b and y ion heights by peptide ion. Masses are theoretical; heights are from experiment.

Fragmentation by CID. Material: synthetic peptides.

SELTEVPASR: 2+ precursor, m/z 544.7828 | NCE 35
BEGIN PEAKS
* mz:175.119; abundance:1; ion:y_1
* mz:217.082; abundance:20; ion:b_2
* mz:262.151; abundance:4; ion:y_2
* mz:329.680; abundance:3; ion:y_6^2+
* mz:330.166; abundance:19; ion:b_3
* mz:333.188; abundance:2; ion:y_3
* mz:380.203; abundance:1; ion:y_7^2+
* mz:430.241; abundance:100; ion:y_4
* mz:431.214; abundance:38; ion:b_4
* mz:436.745; abundance:24; ion:y_8^2+
* mz:501.267; abundance:1; ion:y_9^2+
* mz:529.309; abundance:51; ion:y_5
* mz:560.256; abundance:17; ion:b_5
* mz:658.352; abundance:35; ion:y_6
* mz:659.325; abundance:66; ion:b_6
* mz:756.377; abundance:1; ion:b_7
* mz:759.400; abundance:47; ion:y_7
* mz:827.415; abundance:11; ion:b_8
* mz:872.484; abundance:29; ion:y_8
* mz:914.447; abundance:2; ion:b_9
END PEAKS

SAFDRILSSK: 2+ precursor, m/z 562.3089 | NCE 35
BEGIN PEAKS
* mz:159.076; abundance:1; ion:b_2
* mz:234.145; abundance:21; ion:y_2
* mz:274.176; abundance:1; ion:y_5^2+
* mz:289.140; abundance:1; ion:b_5^2+
* mz:306.145; abundance:3; ion:b_3
* mz:321.177; abundance:49; ion:y_3
* mz:352.227; abundance:15; ion:y_6^2+
* mz:402.224; abundance:3; ion:b_7^2+
* mz:409.740; abundance:3; ion:y_7^2+
* mz:421.172; abundance:12; ion:b_4
* mz:434.261; abundance:18; ion:y_4
* mz:445.740; abundance:1; ion:b_8^2+
* mz:483.274; abundance:72; ion:y_8^2+
* mz:518.793; abundance:15; ion:y_9^2+
* mz:547.345; abundance:22; ion:y_5
* mz:577.273; abundance:18; ion:b_5
* mz:690.357; abundance:25; ion:b_6
* mz:703.446; abundance:44; ion:y_6
* mz:803.441; abundance:100; ion:b_7
* mz:818.473; abundance:17; ion:y_7
* mz:890.473; abundance:45; ion:b_8
* mz:965.541; abundance:24; ion:y_8
* mz:977.505; abundance:40; ion:b_9
* mz:1036.579; abundance:1; ion:y_9
END PEAKS

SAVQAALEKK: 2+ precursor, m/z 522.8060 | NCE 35
BEGIN PEAKS
* mz:147.113; abundance:1; ion:y_1
* mz:159.076; abundance:6; ion:b_2
* mz:258.145; abundance:17; ion:b_3
* mz:275.208; abundance:37; ion:y_2
* mz:294.689; abundance:1; ion:y_5^2+
* mz:330.208; abundance:1; ion:y_6^2+
* mz:386.203; abundance:15; ion:b_4
* mz:394.237; abundance:12; ion:y_7^2+
* mz:404.250; abundance:10; ion:y_3
* mz:443.771; abundance:100; ion:y_8^2+
* mz:457.241; abundance:8; ion:b_5
* mz:479.290; abundance:15; ion:y_9^2+
* mz:517.334; abundance:2; ion:y_4
* mz:528.278; abundance:4; ion:b_6
* mz:588.372; abundance:41; ion:y_5
* mz:641.362; abundance:15; ion:b_7
* mz:659.409; abundance:79; ion:y_6
* mz:770.404; abundance:45; ion:b_8
* mz:787.467; abundance:61; ion:y_7
* mz:886.536; abundance:19; ion:y_8
* mz:898.499; abundance:3; ion:b_9
* mz:957.573; abundance:1; ion:y_9
END PEAKS

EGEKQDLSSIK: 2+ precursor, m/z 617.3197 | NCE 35
BEGIN PEAKS
* mz:187.071; abundance:1; ion:b_2
* mz:260.197; abundance:8; ion:y_2
* mz:274.176; abundance:1; ion:y_5^2+
* mz:286.637; abundance:1; ion:b_5^2+
* mz:316.114; abundance:4; ion:b_3
* mz:344.151; abundance:1; ion:b_6^2+
* mz:347.229; abundance:14; ion:y_3
* mz:395.719; abundance:1; ion:y_7^2+
* mz:434.261; abundance:26; ion:y_4
* mz:444.209; abundance:4; ion:b_4
* mz:459.766; abundance:38; ion:y_8^2+
* mz:487.725; abundance:1; ion:b_9^2+
* mz:524.288; abundance:7; ion:y_9^2+
* mz:544.267; abundance:5; ion:b_10^2+
* mz:547.345; abundance:81; ion:y_5
* mz:552.798; abundance:100; ion:y_10^2+
* mz:572.267; abundance:6; ion:b_5
* mz:662.372; abundance:49; ion:y_6
* mz:687.294; abundance:29; ion:b_6
* mz:790.430; abundance:71; ion:y_7
* mz:800.378; abundance:8; ion:b_7
* mz:887.411; abundance:5; ion:b_8
* mz:918.525; abundance:18; ion:y_8
* mz:974.443; abundance:9; ion:b_9
* mz:1047.568; abundance:2; ion:y_9
* mz:1087.527; abundance:19; ion:b_10
* mz:1104.589; abundance:1; ion:y_10
END PEAKS

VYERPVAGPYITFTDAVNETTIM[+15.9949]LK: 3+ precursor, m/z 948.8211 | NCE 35
BEGIN PEAKS
* mz:274.645; abundance:1; ion:b_4^2+
* mz:311.186; abundance:2; ion:y_5^2+
* mz:361.709; abundance:1; ion:y_6^2+
* mz:392.182; abundance:1; ion:b_3
* mz:407.232; abundance:48; ion:y_3
* mz:408.224; abundance:16; ion:b_7^2+
* mz:426.231; abundance:2; ion:y_7^2+
* mz:483.252; abundance:4; ion:y_8^2+
* mz:485.261; abundance:4; ion:b_9^2+
* mz:520.316; abundance:28; ion:y_4
* mz:548.283; abundance:10; ion:b_4
* mz:566.793; abundance:3; ion:b_10^2+
* mz:621.364; abundance:45; ion:y_5
* mz:623.335; abundance:15; ion:b_11^2+
* mz:645.336; abundance:10; ion:b_5
* mz:673.859; abundance:9; ion:b_12^2+
* mz:722.412; abundance:29; ion:y_6
* mz:744.404; abundance:14; ion:b_6
* mz:797.917; abundance:40; ion:b_14^2+
* mz:800.400; abundance:18; ion:y_14^2+
* mz:815.441; abundance:100; ion:b_7
* mz:851.454; abundance:21; ion:y_7
* mz:855.430; abundance:37; ion:b_15^2+
* mz:856.942; abundance:8; ion:y_15^2+
* mz:872.462; abundance:2; ion:b_8
* mz:890.949; abundance:84; ion:b_16^2+
* mz:940.483; abundance:95; ion:b_17^2+
* mz:965.497; abundance:67; ion:y_8
* mz:969.515; abundance:3; ion:b_9
* mz:987.000; abundance:6; ion:y_17^2+
* mz:997.505; abundance:23; ion:b_18^2+
* mz:1015.511; abundance:15; ion:y_18^2+
* mz:1051.030; abundance:4; ion:y_19^2+
* mz:1062.026; abundance:32; ion:b_19^2+
* mz:1064.566; abundance:48; ion:y_9
* mz:1100.564; abundance:6; ion:y_20^2+
* mz:1112.550; abundance:39; ion:b_20^2+
* mz:1132.579; abundance:11; ion:b_10
* mz:1135.603; abundance:28; ion:y_10
* mz:1227.141; abundance:4; ion:y_22^2+
* mz:1245.663; abundance:26; ion:b_11
* mz:1250.630; abundance:20; ion:y_11
* mz:1291.662; abundance:1; ion:y_23^2+
* mz:1293.133; abundance:37; ion:b_23^2+
* mz:1346.710; abundance:7; ion:b_12
* mz:1351.677; abundance:23; ion:y_12
* mz:1493.779; abundance:4; ion:b_13
* mz:1498.746; abundance:7; ion:y_13
* mz:1594.826; abundance:2; ion:b_14
* mz:1599.793; abundance:3; ion:y_14
* mz:1709.853; abundance:5; ion:b_15
END PEAKS

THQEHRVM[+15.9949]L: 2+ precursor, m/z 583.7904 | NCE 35
BEGIN PEAKS
* mz:239.114; abundance:71; ion:b_2
* mz:279.137; abundance:6; ion:y_2
* mz:367.172; abundance:29; ion:b_3
* mz:378.206; abundance:7; ion:y_3
* mz:395.191; abundance:9; ion:b_6^2+
* mz:400.708; abundance:1; ion:y_6^2+
* mz:444.725; abundance:8; ion:b_7^2+
* mz:464.737; abundance:20; ion:y_7^2+
* mz:496.215; abundance:21; ion:b_4
* mz:518.243; abundance:57; ion:b_8^2+
* mz:533.267; abundance:59; ion:y_8^2+
* mz:534.307; abundance:30; ion:y_4
* mz:633.274; abundance:15; ion:b_5
* mz:671.366; abundance:48; ion:y_5
* mz:789.375; abundance:7; ion:b_6
* mz:800.408; abundance:34; ion:y_6
* mz:888.443; abundance:22; ion:b_7
* mz:928.467; abundance:100; ion:y_7
* mz:1035.479; abundance:2; ion:b_8
END PEAKS